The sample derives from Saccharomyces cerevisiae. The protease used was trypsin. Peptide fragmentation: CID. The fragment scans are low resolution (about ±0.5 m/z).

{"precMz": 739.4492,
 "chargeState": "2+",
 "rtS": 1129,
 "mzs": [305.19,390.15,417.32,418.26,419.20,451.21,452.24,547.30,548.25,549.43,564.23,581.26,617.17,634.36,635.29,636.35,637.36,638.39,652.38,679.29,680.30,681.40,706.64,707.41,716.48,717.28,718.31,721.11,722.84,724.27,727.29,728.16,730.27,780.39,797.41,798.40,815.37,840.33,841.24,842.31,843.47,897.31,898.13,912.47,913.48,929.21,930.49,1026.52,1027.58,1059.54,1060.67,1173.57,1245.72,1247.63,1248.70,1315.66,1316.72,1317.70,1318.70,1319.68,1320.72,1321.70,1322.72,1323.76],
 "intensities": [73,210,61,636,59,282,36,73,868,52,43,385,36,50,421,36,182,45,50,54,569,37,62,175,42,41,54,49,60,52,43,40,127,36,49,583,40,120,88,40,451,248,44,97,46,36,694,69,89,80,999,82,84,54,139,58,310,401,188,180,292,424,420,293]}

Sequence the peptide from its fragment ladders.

The precursor ion at m/z 739.4492 carries charge 2+, so its neutral mass is 1476.884 Da.

The y series goes from the C-terminus, and its starting value is water plus a proton (19.018):
y1 451.21: +432.19 = K(+304.21)
y2 548.25: +97.04 = P
y3 635.29: +87.04 = S
y4 798.40: +163.11 = Y
y5 897.31: +98.91 = V
y6 1060.67: +163.36 = Y
Taking the last y ion from MH+ leaves 417.22 = L/I with the terminal +304.21

The b series is read from the N-terminus and starts from a proton (1.007):
b1 418.26: +417.25 = L/I with the terminal +304.21
b2 581.26: +163.00 = Y
b3 680.30: +99.04 = V
b4 843.47: +163.17 = Y
b5 930.49: +87.02 = S
b6 1027.58: +97.09 = P
Spacing between the final b ion and MH+ minus water: 432.30 = K(+304.21)

Peptide matched to the spectrum: (itraq8)-IYVYSPK(itraq8), computed mass 1476.880 Da. Caveat: nothing in these steps tells L from I.

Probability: 99%
Peak assignments: {"451.21": "y1", "548.25": "y2", "635.29": "y3", "798.40": "y4", "897.31": "y5", "1060.67": "y6", "418.26": "b1", "581.26": "b2", "680.30": "b3", "843.47": "b4", "930.49": "b5", "1027.58": "b6", "780.39": "y4-H2O", "564.23": "b2-NH3", "912.47": "b5-H2O", "390.15": "a1", "652.38": "a3", "815.37": "a4", "730.27": "precursor-H2O 2+", "419.20": "b1 iso1", "452.24": "y1 iso1", "549.43": "y2 iso1", "636.35": "y3 iso1", "681.40": "b3 iso1", "898.13": "y5 iso1", "913.48": "b5-H2O iso1"}